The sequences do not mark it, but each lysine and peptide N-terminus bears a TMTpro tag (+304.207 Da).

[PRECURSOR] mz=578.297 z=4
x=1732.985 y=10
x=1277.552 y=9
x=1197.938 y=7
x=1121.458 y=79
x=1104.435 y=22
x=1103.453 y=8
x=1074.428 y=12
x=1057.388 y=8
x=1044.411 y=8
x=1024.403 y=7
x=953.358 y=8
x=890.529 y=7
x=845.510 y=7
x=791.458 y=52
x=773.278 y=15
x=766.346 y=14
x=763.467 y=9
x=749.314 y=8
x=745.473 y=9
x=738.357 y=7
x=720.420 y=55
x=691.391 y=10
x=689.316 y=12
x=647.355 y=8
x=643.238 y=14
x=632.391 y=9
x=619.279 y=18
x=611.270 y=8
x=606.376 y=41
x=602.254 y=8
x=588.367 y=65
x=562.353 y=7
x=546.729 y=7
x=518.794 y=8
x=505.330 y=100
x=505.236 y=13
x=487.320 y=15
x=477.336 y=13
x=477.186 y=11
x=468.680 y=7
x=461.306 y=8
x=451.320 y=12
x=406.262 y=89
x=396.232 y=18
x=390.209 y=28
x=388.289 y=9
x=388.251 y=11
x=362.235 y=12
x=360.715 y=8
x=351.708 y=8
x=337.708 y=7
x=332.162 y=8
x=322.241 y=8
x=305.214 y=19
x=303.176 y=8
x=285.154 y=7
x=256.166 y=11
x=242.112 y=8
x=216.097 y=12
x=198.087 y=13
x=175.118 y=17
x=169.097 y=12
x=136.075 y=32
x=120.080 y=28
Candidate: unknown

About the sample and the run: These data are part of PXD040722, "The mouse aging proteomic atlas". Sample organism: Mus musculus. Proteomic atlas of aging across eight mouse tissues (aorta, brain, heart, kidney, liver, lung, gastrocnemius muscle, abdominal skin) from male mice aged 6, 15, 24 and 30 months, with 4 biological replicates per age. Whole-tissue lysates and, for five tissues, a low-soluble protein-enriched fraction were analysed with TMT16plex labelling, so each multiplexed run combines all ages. Sample details: strain: C57BL/6J; genotype: wild type; mixed in run: ages 6, 15, 24 and 30 months. The protease here was trypsin. The measurements were made on Orbitrap Fusion Lumos.